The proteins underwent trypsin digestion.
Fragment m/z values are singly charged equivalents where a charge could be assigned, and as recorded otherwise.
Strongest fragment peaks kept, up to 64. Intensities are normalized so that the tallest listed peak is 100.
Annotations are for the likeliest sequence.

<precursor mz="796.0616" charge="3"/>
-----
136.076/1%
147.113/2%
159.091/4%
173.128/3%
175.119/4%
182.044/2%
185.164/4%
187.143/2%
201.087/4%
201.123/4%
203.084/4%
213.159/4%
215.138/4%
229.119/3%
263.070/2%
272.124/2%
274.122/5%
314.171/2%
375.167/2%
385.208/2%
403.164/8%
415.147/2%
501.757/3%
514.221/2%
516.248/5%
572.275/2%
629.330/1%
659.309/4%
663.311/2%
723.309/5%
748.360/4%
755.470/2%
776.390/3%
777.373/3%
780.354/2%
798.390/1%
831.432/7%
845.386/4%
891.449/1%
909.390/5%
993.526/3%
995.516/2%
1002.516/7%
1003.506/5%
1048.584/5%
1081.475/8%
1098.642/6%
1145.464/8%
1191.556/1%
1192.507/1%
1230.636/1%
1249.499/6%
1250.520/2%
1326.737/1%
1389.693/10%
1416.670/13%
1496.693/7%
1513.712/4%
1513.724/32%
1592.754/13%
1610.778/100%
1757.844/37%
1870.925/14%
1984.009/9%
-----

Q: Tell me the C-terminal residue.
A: Arginine (R).

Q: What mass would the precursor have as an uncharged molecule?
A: Result 2385.163 Da; calc: (m/z − 1.00728) × 3.

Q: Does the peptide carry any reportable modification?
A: Modifications to report: none.

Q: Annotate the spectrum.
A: 175.119 is y1; 831.432 is y6; 1416.670 is y12; 1513.724 is y13; 1610.778 is y14; 1757.844 is y15; 1870.925 is y16; 1984.009 is y17; 203.084 is b2; 274.122 is b3; 403.164 is b4; 516.248 is b5; 629.330 is b6; 572.275 is y9-H2O++; 1496.693 is y13-NH3; 748.360 is y13-H2O++; 1592.754 is y14-H2O; 375.167 is a4; 201.087 is int AE; 272.124 is int AAE; 314.171 is int AEI; 385.208 is int AAEI

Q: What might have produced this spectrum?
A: MAAEILFPPPSANTDEEIRER
Estimated probability: 99%

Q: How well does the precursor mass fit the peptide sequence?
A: -0.2 ppm, based on a calculated m/z of 796.0618.

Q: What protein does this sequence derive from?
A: TGF-beta-activated kinase 1 and MAP3K7-binding protein 1-like (LOC118270707, A0A9R0EXL1, Spodoptera frugiperda), residues 69 to 89; number of other genes with the same peptide: 2.

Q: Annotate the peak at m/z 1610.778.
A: For m/z 1610.778, the assignment is y14: the last 14 residues (PPPSANTDEEIRER), charge 1+.